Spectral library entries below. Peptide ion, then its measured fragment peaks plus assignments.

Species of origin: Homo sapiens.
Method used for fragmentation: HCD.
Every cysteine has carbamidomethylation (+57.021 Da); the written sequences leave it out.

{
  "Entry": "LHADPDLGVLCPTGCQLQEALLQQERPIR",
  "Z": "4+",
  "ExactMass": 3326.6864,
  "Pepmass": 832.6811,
  "mz_values": [251.151, 385.256, 410.203, 437.213, 459.739, 475.220, 513.268, 541.358, 546.256, 649.293, 713.043, 740.914, 762.378, 766.388, 797.452, 819.399, 821.393, 823.925, 834.406, 842.470, 857.423, 861.484, 918.467, 942.008, 970.011, 989.537, 1011.530, 1020.532, 1031.549, 1033.545, 1060.060, 1060.554, 1069.063, 1140.570, 1149.078, 1151.068, 1191.580, 1205.645, 1206.118, 1237.647],
  "intensity_values": [5, 3, 4, 7, 7, 3, 4, 4, 3, 4, 11, 3, 4, 8, 5, 37, 4, 7, 5, 5, 8, 3, 43, 4, 12, 5, 3, 8, 18, 4, 6, 11, 100, 6, 26, 7, 5, 7, 15, 3],
  "ion": ["b(2)", "y(3)", "b(8)²⁺", "b(4)", "b(9)²⁺", "", "", "y(4)", "", "b(6)", "y(18)³⁺", "y(12)²⁺", "b(7)", "y(19)³⁺", "y(13)²⁺", "b(8)", "", "", "", "", "", "y(14)²⁺", "b(9)", "", "y(16)²⁺", "", "y(17)-H2O²⁺", "y(17)²⁺", "b(10)", "", "y(18)-H2O²⁺", "y(18)-NH3²⁺", "y(18)²⁺", "y(19)-NH3²⁺", "y(19)²⁺", "", "b(11)", "", "", ""]
}
Confidence: 0.99

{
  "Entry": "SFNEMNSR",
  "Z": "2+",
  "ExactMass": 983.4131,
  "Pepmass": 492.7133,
  "mz_values": [120.081, 122.081, 127.087, 129.102, 144.081, 158.092, 162.091, 173.128, 175.119, 199.072, 207.113, 216.098, 226.082, 235.108, 244.092, 245.124, 262.119, 262.151, 342.140, 357.653, 358.638, 359.169, 375.135, 376.194, 429.179, 478.195, 490.211, 507.234, 618.267, 636.276, 646.260, 715.289, 732.311, 733.292, 750.319, 908.363],
  "intensity_values": [19, 63, 1, 2, 4, 1, 10, 1, 5, 1, 100, 2, 4, 9, 5, 2, 2, 7, 1, 2, 1, 5, 2, 11, 1, 2, 2, 30, 3, 16, 3, 2, 2, 14, 47, 1],
  "ion": ["immonium F", "", "", "", "", "y(1)-NH3", "", "", "y(1)", "", "a(2)", "NE-CO internal", "NE-H2O internal", "b(2)", "NE internal", "y(2)-NH3", "FN internal", "y(2)", "", "", "", "y(3)-NH3", "NEM internal", "y(3)", "", "b(4)", "y(4)-NH3", "y(4)", "y(5)-H2O", "y(5)", "", "", "y(6)-H2O", "y(6)-NH3", "y(6)", ""]
}
Confidence: 0.99

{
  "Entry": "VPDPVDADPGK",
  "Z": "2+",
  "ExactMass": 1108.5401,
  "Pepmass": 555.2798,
  "mz_values": [84.045, 86.097, 102.056, 104.054, 110.072, 120.081, 129.103, 131.082, 136.062, 136.076, 147.113, 169.134, 173.129, 175.120, 185.092, 185.128, 197.129, 199.181, 201.124, 204.135, 213.087, 216.042, 245.114, 283.145, 301.188, 312.156, 357.213, 399.704, 409.210, 456.282, 498.220, 505.745, 598.212, 602.279, 613.250, 622.265, 710.301, 798.401, 809.367, 913.430],
  "intensity_values": [6, 40, 5, 15, 13, 11, 9, 6, 14, 8, 10, 19, 24, 5, 11, 5, 14, 11, 12, 8, 34, 6, 91, 10, 100, 21, 5, 23, 5, 9, 26, 26, 8, 8, 5, 11, 13, 38, 20, 15],
  "ion": ["", "", "", "", "", "", "y(1)-H2O", "", "", "", "y(1)", "a(2)", "", "", "PD-CO internal", "", "b(2)", "", "", "y(2)", "PD internal", "", "", "", "y(3)", "b(3)", "", "y(8)²⁺", "b(4)", "", "PVDAD internal", "y(10)²⁺", "", "y(6)", "", "", "", "y(8)", "b(8)", "y(9)"]
}
Confidence: 0.99